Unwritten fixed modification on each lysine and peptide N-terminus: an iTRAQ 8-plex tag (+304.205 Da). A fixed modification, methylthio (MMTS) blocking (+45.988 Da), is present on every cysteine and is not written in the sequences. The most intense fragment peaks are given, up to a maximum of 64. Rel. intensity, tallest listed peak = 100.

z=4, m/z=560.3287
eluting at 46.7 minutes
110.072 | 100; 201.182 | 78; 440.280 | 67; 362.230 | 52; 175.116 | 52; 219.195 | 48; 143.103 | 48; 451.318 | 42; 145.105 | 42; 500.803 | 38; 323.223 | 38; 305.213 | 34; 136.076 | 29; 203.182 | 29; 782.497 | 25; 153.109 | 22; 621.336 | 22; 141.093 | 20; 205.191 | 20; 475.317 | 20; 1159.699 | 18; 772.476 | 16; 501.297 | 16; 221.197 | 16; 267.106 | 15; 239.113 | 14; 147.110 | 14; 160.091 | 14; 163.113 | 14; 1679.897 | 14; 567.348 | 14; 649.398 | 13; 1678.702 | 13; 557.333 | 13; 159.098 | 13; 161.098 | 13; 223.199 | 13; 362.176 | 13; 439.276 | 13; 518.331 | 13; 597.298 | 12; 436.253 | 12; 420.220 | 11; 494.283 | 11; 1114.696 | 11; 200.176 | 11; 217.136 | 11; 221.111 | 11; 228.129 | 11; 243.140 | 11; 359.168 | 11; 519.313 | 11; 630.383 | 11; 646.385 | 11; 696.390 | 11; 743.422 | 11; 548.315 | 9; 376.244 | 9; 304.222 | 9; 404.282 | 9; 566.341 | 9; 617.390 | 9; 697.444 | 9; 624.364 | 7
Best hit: RLAHPFSLAVFEDK
Conf.: very high, 99%
PTMs: only the fixed ones
Elemental formula: C90[13C]14H164N26[15N]2O26
Theoretical neutral mass: 2237.2782 Da
Share of listed intensity explained: 26%
Backbone bonds with an ion: 7 of 13
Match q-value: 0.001
Species: Homo sapiens
Stretches of unproven order: R1-A3, F6-S7, L8-A9, V10-E12
Fragment annotation: y1 (451.318); y2 (566.341); b3++ (323.223); b4 (782.497); b5++ (440.280); b7++ (557.333); b9++ (649.398); b7-H2O++ (548.315); immonium H (110.072); cleaved tag (305.213)

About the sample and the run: Organism: Homo sapiens. Sample details: strain: Calu-3; material: cells. Proteolytic enzyme: trypsin. Spectra from TripleTOF 5600.